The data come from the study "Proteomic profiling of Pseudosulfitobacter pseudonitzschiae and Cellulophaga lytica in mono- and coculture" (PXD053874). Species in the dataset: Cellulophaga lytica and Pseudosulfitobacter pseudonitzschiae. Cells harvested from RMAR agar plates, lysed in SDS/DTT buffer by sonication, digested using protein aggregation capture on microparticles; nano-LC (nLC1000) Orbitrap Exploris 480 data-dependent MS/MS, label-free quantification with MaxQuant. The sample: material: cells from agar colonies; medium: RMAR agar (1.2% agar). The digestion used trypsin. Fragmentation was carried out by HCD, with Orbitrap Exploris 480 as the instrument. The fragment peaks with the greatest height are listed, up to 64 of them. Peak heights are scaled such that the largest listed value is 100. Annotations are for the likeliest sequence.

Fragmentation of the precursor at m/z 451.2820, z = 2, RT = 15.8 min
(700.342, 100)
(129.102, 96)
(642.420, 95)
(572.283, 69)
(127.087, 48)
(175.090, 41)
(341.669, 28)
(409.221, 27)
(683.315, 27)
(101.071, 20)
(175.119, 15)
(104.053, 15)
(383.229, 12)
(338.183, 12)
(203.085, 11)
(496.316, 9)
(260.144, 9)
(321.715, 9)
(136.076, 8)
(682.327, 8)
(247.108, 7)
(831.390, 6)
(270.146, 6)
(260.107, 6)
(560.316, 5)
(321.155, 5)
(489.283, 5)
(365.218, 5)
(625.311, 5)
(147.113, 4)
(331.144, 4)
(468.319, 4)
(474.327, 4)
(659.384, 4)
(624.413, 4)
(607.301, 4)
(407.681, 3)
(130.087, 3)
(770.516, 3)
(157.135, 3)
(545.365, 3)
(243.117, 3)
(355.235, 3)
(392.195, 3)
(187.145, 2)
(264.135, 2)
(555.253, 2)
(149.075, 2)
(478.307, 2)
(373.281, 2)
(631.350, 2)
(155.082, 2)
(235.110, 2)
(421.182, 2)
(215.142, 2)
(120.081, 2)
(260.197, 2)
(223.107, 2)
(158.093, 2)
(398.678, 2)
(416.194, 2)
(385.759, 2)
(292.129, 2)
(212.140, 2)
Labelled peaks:
129.10	y1-H2O
642.42	y6
104.05	Imm-M
260.14	b2
321.72	y6++
147.11	y1
474.33	y4
624.41	y6-H2O
130.09	y1-NH3
770.52	y7
545.37	y5
243.12	b2-NH3
373.28	y3
260.20	y2
385.76	y7++
Best match: MKPATLLK 0.99
Modifications: none; Chemical formula: C41H76N10O10S; Monoisotopic mass: 900.5467 Da; Error: +3.1 ppm; Share of listed intensity explained: 32%; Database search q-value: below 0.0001; From protein: Putative membrane protein (Celly_2435, F0RHI6); Protein positions: 221-228; Species: Cellulophaga lytica; Measured neutral mass: 900.549 Da; Residues whose order the peaks leave open: none
Probable co-eluting peptide: AMQYAYR, 2+, precursor 451.71. Ions: y1 175.12, b2 203.09, b3 331.14, y2 338.18, y3 409.22, y4 572.28, y5 700.34